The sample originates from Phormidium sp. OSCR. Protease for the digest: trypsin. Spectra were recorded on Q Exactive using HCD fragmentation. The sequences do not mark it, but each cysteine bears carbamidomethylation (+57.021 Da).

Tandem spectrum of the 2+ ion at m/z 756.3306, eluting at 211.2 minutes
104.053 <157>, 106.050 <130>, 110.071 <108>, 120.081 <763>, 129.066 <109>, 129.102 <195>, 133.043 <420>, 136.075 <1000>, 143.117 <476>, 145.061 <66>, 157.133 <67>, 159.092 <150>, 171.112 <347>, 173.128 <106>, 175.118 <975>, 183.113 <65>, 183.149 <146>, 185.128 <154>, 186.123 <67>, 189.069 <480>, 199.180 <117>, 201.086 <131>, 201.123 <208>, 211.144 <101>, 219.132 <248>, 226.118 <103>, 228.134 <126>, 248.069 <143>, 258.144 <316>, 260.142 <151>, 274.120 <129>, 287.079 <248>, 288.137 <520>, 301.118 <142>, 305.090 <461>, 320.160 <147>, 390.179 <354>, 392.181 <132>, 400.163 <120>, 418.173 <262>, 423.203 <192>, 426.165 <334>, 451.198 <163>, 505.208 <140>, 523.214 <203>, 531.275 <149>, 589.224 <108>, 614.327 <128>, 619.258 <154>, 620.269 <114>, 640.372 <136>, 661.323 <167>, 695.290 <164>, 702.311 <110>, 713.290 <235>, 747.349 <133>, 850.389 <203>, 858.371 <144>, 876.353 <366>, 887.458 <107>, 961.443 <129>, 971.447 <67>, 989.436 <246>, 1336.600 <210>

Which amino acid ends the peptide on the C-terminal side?
The residue is serine (S).

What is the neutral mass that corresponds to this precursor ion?
1510.647 Da, from (m/z − 1.00728) × 2.

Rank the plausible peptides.
MGVYFDYICSGLS
Confidence in the match: confident

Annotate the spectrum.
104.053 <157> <Imm-M>, 106.050 <130> <y1>, 110.071 <108> <unknown>, 120.081 <763> <Imm-F>, 129.066 <109> <unknown>, 129.102 <195> <unknown>, 133.043 <420> <Imm-C(cam)>, 136.075 <1000> <Imm-Y>, 143.117 <476> <unknown>, 145.061 <66> <unknown>, 157.133 <67> <unknown>, 159.092 <150> <unknown>, 171.112 <347> <unknown>, 173.128 <106> <unknown>, 175.118 <975> <unknown>, 183.113 <65> <unknown>, 183.149 <146> <unknown>, 185.128 <154> <unknown>, 186.123 <67> <unknown>, 189.069 <480> <b2>, 199.180 <117> <unknown>, 201.086 <131> <unknown>, 201.123 <208> <y2-18>, 211.144 <101> <unknown>, 219.132 <248> <y2>, 226.118 <103> <unknown>, 228.134 <126> <unknown>, 248.069 <143> <unknown>, 258.144 <316> <y3-18>, 260.142 <151> <a3>, 274.120 <129> <unknown>, 287.079 <248> <int(CSG-18)>, 288.137 <520> <b3>, 301.118 <142> <unknown>, 305.090 <461> <int(CSG)>, 320.160 <147> <int(GVY)>, 390.179 <354> <unknown>, 392.181 <132> <int(DYI)>, 400.163 <120> <unknown>, 418.173 <262> <int(ICSG)>, 423.203 <192> <a4>, 426.165 <334> <int(YFD)>, 451.198 <163> <b4>, 505.208 <140> <y5-18>, 523.214 <203> <y5>, 531.275 <149> <unknown>, 589.224 <108> <int(YFDY)>, 614.327 <128> <unknown>, 619.258 <154> <unknown>, 620.269 <114> <unknown>, 640.372 <136> <unknown>, 661.323 <167> <unknown>, 695.290 <164> <unknown>, 702.311 <110> <unknown>, 713.290 <235> <b6>, 747.349 <133> <unknown>, 850.389 <203> <unknown>, 858.371 <144> <unknown>, 876.353 <366> <b7>, 887.458 <107> <unknown>, 961.443 <129> <a8>, 971.447 <67> <unknown>, 989.436 <246> <b8>, 1336.600 <210> <unknown>

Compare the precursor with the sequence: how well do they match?
The expected m/z is 756.3309, making the error -0.4 ppm.

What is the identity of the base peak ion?
Assignment for m/z 136.075: Imm-Y, i.e. the immonium ion of tyrosine.

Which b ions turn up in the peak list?
b2, b3, b4, b6, b7 and b8.

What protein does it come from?
Allophycocyanin beta subunit apoprotein (Osc7112_3248, K9VI63, Phormidium nigroviride), residues 149 to 161.